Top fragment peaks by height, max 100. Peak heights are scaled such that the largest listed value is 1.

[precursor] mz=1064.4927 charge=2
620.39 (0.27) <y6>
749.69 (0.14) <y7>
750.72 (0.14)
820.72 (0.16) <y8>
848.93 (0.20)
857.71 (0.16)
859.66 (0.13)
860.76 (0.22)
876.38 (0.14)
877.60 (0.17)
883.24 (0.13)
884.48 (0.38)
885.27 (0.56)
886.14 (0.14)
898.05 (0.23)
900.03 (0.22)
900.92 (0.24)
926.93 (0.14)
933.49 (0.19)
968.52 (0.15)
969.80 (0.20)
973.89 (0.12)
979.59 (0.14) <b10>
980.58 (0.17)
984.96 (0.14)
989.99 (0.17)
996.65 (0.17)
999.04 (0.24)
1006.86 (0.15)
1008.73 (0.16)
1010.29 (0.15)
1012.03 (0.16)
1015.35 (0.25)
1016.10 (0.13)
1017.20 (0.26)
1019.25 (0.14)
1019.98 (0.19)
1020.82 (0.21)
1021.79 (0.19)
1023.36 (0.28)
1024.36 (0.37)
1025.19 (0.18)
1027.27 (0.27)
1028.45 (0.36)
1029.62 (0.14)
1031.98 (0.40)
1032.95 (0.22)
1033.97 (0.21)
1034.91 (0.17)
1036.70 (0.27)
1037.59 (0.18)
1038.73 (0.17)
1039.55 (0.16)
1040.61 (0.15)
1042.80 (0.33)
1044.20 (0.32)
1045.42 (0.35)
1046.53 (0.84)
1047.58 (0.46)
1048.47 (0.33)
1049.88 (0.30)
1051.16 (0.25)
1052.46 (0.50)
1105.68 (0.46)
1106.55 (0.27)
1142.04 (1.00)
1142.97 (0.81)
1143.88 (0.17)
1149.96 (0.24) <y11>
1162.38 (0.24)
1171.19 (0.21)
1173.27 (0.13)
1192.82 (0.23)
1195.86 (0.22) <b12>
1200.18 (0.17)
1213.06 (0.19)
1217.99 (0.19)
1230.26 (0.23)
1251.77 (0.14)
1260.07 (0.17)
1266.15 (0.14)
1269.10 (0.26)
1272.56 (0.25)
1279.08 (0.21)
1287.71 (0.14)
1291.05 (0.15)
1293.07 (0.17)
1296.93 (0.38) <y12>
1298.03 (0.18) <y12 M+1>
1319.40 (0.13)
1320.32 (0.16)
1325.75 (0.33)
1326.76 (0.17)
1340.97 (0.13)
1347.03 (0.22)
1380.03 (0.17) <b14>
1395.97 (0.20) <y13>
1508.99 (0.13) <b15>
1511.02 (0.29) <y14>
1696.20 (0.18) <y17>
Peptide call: GEFVGGADVM(ox)SELAESGEISK
Probability: 90%
Also possible: n/a
Modified residues: oxidation on M10
Formula: C89H142N22O36S
Monoisotopic mass: 2126.9678 Da
Mass error: +1.4 ppm
Share of listed intensity explained: 11%
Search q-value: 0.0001
Neutral mass: 2126.971 Da

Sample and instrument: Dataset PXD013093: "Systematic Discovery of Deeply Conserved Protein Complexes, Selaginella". Source species: Selaginella moellendorffii. Co-fractionation mass spectrometry of a native protein extract from the spike moss Selaginella moellendorffii to discover conserved protein complexes. One extract from green tissue was separated by size exclusion chromatography and by a triple-column ion exchange series, and each fraction was analysed by LC-MS/MS. Conditions of this sample: run type: fraction series; material: green tissue; extract: native protein extract, size exclusion chromatography; fraction: SEC fraction 26. Digestion enzyme: trypsin. MS instrument: Orbitrap Fusion Lumos. Expect fragment mass errors of up to 0.5 m/z.